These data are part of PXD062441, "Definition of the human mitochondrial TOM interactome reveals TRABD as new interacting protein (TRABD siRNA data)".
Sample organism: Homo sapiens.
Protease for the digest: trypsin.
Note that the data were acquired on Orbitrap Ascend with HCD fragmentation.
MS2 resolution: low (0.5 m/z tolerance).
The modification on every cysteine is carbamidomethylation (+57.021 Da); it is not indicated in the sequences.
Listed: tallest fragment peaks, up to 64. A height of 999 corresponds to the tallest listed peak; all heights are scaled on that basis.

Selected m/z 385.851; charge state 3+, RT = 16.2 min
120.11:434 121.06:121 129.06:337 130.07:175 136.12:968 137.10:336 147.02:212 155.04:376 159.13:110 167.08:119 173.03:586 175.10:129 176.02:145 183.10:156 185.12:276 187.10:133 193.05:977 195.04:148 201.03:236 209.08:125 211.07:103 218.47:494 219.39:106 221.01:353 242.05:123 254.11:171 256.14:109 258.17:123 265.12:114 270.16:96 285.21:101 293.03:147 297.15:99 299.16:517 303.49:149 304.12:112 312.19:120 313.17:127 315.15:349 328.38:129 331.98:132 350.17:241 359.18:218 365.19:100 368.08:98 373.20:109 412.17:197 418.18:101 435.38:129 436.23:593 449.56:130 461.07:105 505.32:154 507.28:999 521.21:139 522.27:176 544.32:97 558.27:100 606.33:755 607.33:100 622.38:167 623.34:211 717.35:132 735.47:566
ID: AEGYEVAHGGR(+10.01)
Chance of being right: 99%
Formula: C42[13C]6H72N12[15N]4O17; Bond coverage: 9 of 10; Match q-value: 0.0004; From protein: Serine/threonine-protein phosphatase 5 (PPP5C, P53041); Position in protein: 431-441; Protein's organism: Homo sapiens; Observed mass: 1154.531 Da; Residues the ladder does not order: A1-E2
Peaks accounted for: 185.12 (y1+); 242.05 (y2+); 299.16 (y3+); 436.23 (y4+); 507.28 (y5+); 254.11 (y5++); 606.33 (y6+); 304.12 (y6++); 735.47 (y7+); 201.03 (b2+); 258.17 (b3+); 167.08 (y1-H2O+); 418.18 (y4-H2O+); 183.10 (b2-H2O+); 173.03 (a2+); 136.12 (imm. Y); 607.33 (y6+ isotope)